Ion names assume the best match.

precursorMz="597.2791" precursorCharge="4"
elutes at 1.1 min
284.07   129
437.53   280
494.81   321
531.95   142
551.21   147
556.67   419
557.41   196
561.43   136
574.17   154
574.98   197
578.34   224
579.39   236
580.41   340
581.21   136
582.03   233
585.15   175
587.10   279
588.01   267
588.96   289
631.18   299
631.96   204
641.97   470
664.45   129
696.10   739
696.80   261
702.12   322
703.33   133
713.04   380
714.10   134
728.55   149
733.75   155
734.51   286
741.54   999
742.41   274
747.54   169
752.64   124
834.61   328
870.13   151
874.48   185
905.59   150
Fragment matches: b2-NH3+ at 284.07, y13+++ at 494.81, y14+++ at 556.67, y15+++ at 580.41, y11++ or b5-NH3+ at 631.18, y17+++ at 641.97, y18+++ at 696.10, y12++ at 713.04, y13++ at 741.54, b19+++ at 747.54, y14++ at 834.61, y15++ at 870.13, y16++ or b7+ at 905.59
Candidates, best first: {"WNYLAAWGYALHHNNNDQAK": "99%"}
Mods: none
Calculated mass: 2385.1039 Da
Share of listed intensity explained: 47%
Backbone bonds with an ion: 7 of 19
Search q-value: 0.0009
Order not shown by the fragments: W1-N2, L4-A5, Y9-A19

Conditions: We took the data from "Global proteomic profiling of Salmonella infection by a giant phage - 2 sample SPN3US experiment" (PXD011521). The enzyme used for digestion was trypsin. MS instrument: LTQ Orbitrap Velos. Fragments were measured at unit resolution, so match them within 0.5 m/z.